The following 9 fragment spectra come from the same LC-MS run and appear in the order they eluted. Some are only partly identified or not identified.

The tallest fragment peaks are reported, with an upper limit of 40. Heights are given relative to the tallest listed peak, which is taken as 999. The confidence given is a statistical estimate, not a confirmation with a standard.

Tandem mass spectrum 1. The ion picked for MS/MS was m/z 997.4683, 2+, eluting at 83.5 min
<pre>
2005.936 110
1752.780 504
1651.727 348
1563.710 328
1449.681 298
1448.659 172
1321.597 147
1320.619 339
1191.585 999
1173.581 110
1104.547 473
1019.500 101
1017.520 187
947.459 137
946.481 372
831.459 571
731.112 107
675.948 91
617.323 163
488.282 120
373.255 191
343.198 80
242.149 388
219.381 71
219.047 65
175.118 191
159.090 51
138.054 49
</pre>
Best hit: LQTSDQ(+0.98)ESSADTIEDVVR (prob. 90%)
Backbone bonds with an ion: 13 of 17; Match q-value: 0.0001; Measured neutral mass: 1992.922 Da
Annotated peaks: 175.118 y1; 373.255 y3; 488.282 y4; 617.323 y5; 831.459 y7; 946.481 y8; 1017.520 y9; 1104.547 y10; 1191.585 y11; 1320.619 y12; 1449.681 y13; 1651.727 y15; 1752.780 y16; 242.149 b2; 343.198 b3; 1173.581 y11-H2O

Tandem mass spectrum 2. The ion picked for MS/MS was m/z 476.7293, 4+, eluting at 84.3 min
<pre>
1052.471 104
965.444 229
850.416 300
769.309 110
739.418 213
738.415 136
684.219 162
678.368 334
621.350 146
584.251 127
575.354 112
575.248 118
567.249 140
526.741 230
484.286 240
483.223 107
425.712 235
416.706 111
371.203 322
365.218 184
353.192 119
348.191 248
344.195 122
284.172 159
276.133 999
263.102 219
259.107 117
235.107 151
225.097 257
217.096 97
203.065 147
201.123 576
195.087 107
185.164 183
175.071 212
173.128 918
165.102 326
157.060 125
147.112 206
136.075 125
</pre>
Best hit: TVFQIFDSDGDGHLSHK via the M+1 peak (prob. 98%)
Backbone bonds with an ion: 12 of 16; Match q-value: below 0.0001; Measured neutral mass: 1902.888 Da (M+1 peak)
Annotated peaks: 147.112 y1; 284.172 y2; 371.203 y3; 484.286 y4; 621.350 y5; 678.368 y6; 850.416 y8; 425.712 y8++; 965.444 y9; 483.223 y9++; 1052.471 y10; 526.741 y10++; 584.251 y11++; 201.123 b2; 348.191 b3; 353.192 y3-H2O; 416.706 y8-H2O++; 575.248 y11-H2O++; 173.128 a2; 175.071 int. DS-CO; 195.087 int. GH; 203.065 int. DS; 225.097 int. SH; 235.107 int. FD-CO; 263.102 int. FD; 276.133 int. FQ

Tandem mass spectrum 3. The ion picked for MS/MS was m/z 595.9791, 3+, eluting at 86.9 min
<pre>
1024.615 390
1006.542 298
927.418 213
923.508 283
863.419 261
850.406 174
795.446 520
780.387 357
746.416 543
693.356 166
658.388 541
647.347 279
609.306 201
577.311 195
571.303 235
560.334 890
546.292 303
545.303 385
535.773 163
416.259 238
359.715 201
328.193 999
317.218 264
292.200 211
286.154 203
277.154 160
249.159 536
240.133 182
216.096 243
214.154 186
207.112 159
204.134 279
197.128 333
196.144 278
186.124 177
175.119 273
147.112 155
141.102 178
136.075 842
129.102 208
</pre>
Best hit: LYAK(+57.02)NVLM(+15.99)SFNDIGK (prob. 70%)
Measured neutral mass: 1784.915 Da
Annotated peaks: 147.112 y1; 204.134 y2; 317.218 y3; 546.292 y5; 693.356 y6; 780.387 y7; 927.418 y8; 277.154 b2; 647.347 b5; 746.416 b6; 1006.542 b8; 129.102 y1-H2O; 186.124 y2-H2O; 863.419 y8-CH4SO; 249.159 a2; 136.075 imm. Y

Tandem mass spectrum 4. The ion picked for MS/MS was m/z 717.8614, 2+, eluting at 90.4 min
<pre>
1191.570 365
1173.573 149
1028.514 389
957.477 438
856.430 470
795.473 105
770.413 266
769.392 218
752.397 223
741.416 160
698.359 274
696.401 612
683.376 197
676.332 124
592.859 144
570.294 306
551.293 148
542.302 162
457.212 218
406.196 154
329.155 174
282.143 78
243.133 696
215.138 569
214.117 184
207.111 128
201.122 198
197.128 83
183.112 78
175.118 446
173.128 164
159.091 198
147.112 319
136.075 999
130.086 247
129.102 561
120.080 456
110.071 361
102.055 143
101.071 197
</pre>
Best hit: IEYATSAFTQFR via the M+1 peak (prob. 99%)
Backbone bonds with an ion: 8 of 11; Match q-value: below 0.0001; Measured neutral mass: 1433.708 Da (M+1 peak)
Annotated peaks: 175.118 y1; 551.293 y4; 698.359 y5; 769.392 y6; 856.430 y7; 957.477 y8; 1028.514 y9; 1191.570 y10; 243.133 b2; 406.196 b3; 1173.573 y10-H2O; 215.138 a2; 101.071 imm. Q; 102.055 imm. E; 120.080 imm. F; 136.075 imm. Y

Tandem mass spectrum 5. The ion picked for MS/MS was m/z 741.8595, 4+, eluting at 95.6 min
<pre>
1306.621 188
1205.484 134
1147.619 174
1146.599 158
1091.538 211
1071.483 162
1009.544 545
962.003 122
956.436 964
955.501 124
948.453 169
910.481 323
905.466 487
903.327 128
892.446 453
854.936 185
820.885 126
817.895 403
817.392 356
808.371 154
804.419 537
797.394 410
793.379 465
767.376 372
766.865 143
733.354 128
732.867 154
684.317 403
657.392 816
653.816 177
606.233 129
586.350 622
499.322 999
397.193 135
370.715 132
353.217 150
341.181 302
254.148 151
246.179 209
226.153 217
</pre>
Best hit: KPDDEVILVHC(+57.02)PETYDFTM(+15.99)ASPGVVK via the M+1 peak (prob. 99%)
Backbone bonds with an ion: 17 of 25; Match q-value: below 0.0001; Measured neutral mass: 2963.409 Da (M+1 peak)
Annotated peaks: 246.179 y2; 499.322 y5; 586.350 y6; 657.392 y7; 804.419 y8; 905.466 y9; 226.153 b2; 341.181 b3; 684.317 b6; 797.394 b7; 910.481 b8; 1009.544 b9; 1146.599 b10; 1306.621 b11; 653.816 b11++; 766.865 b13++; 817.392 b14++; 956.436 b16++; 820.885 y15-NH3++; 808.371 b14-H2O++; 1071.483 b18-H2O++; 254.148 int. PGV; 353.217 int. PGVV; 606.233 int. PETYD; 817.895 b14++ iso1

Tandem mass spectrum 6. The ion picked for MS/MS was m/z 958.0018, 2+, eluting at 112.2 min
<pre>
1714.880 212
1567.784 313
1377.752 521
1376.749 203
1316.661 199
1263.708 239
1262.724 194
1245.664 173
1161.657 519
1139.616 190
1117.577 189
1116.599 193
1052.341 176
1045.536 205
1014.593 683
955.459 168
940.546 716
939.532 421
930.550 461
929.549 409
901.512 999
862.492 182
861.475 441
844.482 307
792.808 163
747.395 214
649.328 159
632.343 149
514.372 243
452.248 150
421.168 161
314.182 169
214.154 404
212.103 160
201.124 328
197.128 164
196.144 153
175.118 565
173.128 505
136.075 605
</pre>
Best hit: TVSSYNTFLGSQDLILR via the M+1 peak (prob. 95%)
Backbone bonds with an ion: 9 of 16; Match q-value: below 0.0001; Measured neutral mass: 1913.989 Da (M+1 peak)
Annotated peaks: 175.118 y1; 514.372 y4; 844.482 y7; 901.512 y8; 1014.593 y9; 1161.657 y10; 1262.724 y11; 1376.749 y12; 201.124 b2; 1245.664 y11-NH3; 173.128 a2; 136.075 imm. Y; 1377.752 y12 iso1

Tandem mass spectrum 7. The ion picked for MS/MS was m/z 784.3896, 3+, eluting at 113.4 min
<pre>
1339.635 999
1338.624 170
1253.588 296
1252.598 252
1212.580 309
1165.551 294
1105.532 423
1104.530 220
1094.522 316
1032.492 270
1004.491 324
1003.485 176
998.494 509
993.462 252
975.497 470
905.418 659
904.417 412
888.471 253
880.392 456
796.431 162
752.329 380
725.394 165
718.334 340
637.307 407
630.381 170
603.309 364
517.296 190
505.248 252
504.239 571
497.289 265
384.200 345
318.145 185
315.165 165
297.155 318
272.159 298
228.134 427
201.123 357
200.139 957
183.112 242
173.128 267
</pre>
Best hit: FVHLLDASDVDYSEEIELQK via the M+1 peak (prob. 99%)
Backbone bonds with an ion: 11 of 19; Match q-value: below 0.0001; Measured neutral mass: 2350.147 Da (M+1 peak)
Annotated peaks: 517.296 y4; 630.381 y5; 888.471 y7; 975.497 y8; 1253.588 y10; 384.200 b3; 497.289 b4; 725.394 b6; 796.431 b7; 998.494 b9; 1212.580 b11

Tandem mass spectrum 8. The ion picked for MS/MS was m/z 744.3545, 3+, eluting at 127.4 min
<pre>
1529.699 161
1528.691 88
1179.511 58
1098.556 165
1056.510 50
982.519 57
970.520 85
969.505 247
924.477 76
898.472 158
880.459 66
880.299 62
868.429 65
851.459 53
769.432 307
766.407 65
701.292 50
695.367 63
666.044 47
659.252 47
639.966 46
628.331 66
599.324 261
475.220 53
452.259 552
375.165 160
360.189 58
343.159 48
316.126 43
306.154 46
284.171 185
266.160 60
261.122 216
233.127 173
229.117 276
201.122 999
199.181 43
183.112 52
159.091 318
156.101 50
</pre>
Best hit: DINPYVDEWEAEGIFPAHK via the M+1 peak (prob. 99%)
Backbone bonds with an ion: 10 of 18; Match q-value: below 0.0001; Measured neutral mass: 2230.042 Da (M+1 peak)
Annotated peaks: 284.171 y2; 452.259 y4; 599.324 y5; 769.432 y7; 898.472 y8; 969.505 y9; 1098.556 y10; 1528.691 y13; 229.117 b2; 343.159 b3; 266.160 y2-H2O; 880.459 y8-H2O; 201.122 a2; 233.127 int. PY-CO; 261.122 int. PY; 306.154 int. PAH; 316.126 int. EW; 360.189 int. PYV; 375.165 int. NPY; 159.091 imm. W; 1529.699 y13 iso1

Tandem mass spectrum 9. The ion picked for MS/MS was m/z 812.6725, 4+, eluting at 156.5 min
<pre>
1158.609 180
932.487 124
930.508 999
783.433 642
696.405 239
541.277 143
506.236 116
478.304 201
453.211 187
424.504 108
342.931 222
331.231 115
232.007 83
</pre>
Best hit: VNAANAQAFLSESIKDTASVADIFSAFFALK via the M+1 peak (prob. 55%)
Measured neutral mass: 3246.661 Da (M+1 peak)
Annotated peaks: 331.231 y3; 478.304 y4; 696.405 y6; 783.433 y7; 930.508 y8; 1158.609 y10; 541.277 b6; 453.211 b5-NH3

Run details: Source species: Mytilus edulis. Recorded for this sample: material: digestive gland mitochondria; extract: phosphoprotein enrichment; treatment: normoxic control. Proteolysis: trypsin. Acquired on Q Exactive.